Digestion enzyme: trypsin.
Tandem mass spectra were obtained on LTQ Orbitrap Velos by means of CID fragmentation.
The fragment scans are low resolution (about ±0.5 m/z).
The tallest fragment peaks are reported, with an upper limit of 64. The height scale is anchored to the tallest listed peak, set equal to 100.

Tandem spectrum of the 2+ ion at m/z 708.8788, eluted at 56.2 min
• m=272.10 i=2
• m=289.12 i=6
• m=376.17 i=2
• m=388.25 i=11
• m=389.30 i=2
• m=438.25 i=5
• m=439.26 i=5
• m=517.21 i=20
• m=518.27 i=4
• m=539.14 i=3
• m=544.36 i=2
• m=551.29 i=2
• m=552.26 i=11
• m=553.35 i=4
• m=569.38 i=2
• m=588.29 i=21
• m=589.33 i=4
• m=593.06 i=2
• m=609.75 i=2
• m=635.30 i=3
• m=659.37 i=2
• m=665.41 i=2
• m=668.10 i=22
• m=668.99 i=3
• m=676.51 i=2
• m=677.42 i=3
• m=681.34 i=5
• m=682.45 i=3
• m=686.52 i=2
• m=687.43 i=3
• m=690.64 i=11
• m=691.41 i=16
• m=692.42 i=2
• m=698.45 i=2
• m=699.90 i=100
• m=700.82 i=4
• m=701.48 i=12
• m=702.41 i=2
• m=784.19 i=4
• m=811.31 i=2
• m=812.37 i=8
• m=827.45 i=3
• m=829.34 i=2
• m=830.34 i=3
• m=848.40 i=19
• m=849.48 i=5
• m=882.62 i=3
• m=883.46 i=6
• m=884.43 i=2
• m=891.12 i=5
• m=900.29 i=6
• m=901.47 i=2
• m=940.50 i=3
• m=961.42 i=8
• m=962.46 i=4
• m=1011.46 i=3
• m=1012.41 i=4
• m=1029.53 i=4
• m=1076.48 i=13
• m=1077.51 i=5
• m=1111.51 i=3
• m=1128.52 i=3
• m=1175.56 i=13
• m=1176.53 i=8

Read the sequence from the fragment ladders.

The uncharged mass of the precursor at m/z 708.8788 (2+) is 1415.743 Da.

The y ladder begins at 19.018 (water plus a proton) and is read from the C-terminus:
y2 289.12: +270.10 = a gap, perhaps N + R
y3 388.25: +99.13 = V
y4 517.21: +128.96 = E
y5 588.29: +71.08 = A
y6 701.48: +113.19 = L/I
y7 848.40: +146.92 = a gap consistent with F, or M(+15.99)
y8 961.42: +113.02 = L/I
y9 1076.48: +115.06 = D
y10 1175.56: +99.08 = V
Last y ion to whole peptide (MH+): 241.19 = a gap, perhaps K/Q + L/I

In the b series, reading runs from the N-terminus and begins at a proton (1.007):
b? 569.38: +568.37 = a stretch of undetermined residues
b? 829.34: +259.96 = a gap, perhaps E + M, or F + L/I, or L/I + M(+15.99), or P + Y
b? 1029.53: +200.19 = a gap, perhaps A + E, or C + P, or L/I + S, or T + V
b? 1128.52: +98.99 = V
The gap from the last b ion to the whole peptide (MH+, less water) is 270.22, which corresponds to a gap, perhaps N + R

These steps get as far as [241.19 Da]VDL[146.92 Da]LAEV[270.10 Da], leaving the gaps open. Each L may be isoleucine.

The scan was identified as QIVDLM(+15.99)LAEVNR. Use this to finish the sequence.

QI weighs 241.143, for the gap of 241.19.
M(+15.99) weighs 147.035, for the gap of 146.92.
NR weighs 270.144, for the gap of 270.10.
Total: 1415.744 Da calculated, 1415.743 Da from the precursor.

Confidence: confident
Assigned peaks:
- 699.90: precursor-H2O 2+
- 588.29: y_5
- 517.21: y_4
- 848.40: y_7
- 1076.48: y_9
- 1175.56: y_10
- 701.48: y_6
- 552.26: b_5-NH3
- 388.25: y_3
- 961.42: y_8
- 812.37: b_7-NH3
- 1176.53: y_10 isotope
- 883.46: b_8-NH3
- 289.12: y_2
- 438.25: b_4-H2O
- 849.48: y_7 isotope
- 1077.51: y_9 isotope
- 962.46: y_8 isotope
- 518.27: y_4 isotope
- 1012.41: b_9-NH3
- 589.33: y_5 isotope
- 553.35: b_5-NH3 isotope
- 1029.53: b_9
- 830.34: y_7-H2O
- 1111.51: b_10-NH3
- 1128.52: b_10
- 1011.46: b_9-H2O
- 829.34: b_7
- 272.10: y_2-NH3
- 569.38: b_5
- 811.31: b_7-H2O
- 884.43: b_8-NH3 isotope
- 551.29: b_5-H2O
- 702.41: y_6 isotope
- 389.30: y_3 isotope